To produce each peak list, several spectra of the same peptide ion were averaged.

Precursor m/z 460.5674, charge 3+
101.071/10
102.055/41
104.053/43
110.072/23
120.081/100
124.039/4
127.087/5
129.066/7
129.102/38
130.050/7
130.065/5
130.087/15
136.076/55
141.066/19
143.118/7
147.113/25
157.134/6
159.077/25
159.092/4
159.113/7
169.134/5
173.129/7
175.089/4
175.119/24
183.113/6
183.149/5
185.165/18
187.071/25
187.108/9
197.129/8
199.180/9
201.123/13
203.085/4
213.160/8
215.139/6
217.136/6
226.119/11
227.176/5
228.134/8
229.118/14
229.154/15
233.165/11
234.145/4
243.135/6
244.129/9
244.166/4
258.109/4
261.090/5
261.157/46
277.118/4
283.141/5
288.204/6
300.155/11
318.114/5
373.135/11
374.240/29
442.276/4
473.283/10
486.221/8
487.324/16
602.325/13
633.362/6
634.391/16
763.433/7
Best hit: GEIDAMEFLINK
Match probability: 0.99
Not ruled out: none
Formula: C61H98N14O20S
Bond coverage: 9 of 11
Protein: Transcription termination factor Rho (rho, P0AG30)
Location: 391-402
Protein's organism: Escherichia coli
Order not shown by the fragments: G1-E2, D4-A5
Identified fragments:
imm. F	120.081
y2	261.157
imm. M	104.053
imm. E	102.055
y1-H2O	129.102
y3	374.240
b2	187.071
y1	147.113
a2	159.077
y5	634.391
y4	487.324
y1-NH3	130.087
int(ID)	229.118
int(ID-CO)	201.123
b3	300.155
y2-NH3	244.129
int(LI-CO)	199.180
int(IN)	228.134
b5	486.221
y6	763.433
int(EI-CO)	215.139
int(EI)	243.135
int(ME)	261.090
int(DAM)	318.114
int(LI)	227.176
int(EF)	277.118
int(AM-CO)	175.089
int(AM)	203.085
y4^2+	244.166

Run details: The sample was obtained from Escherichia coli. Fragmentation = HCD.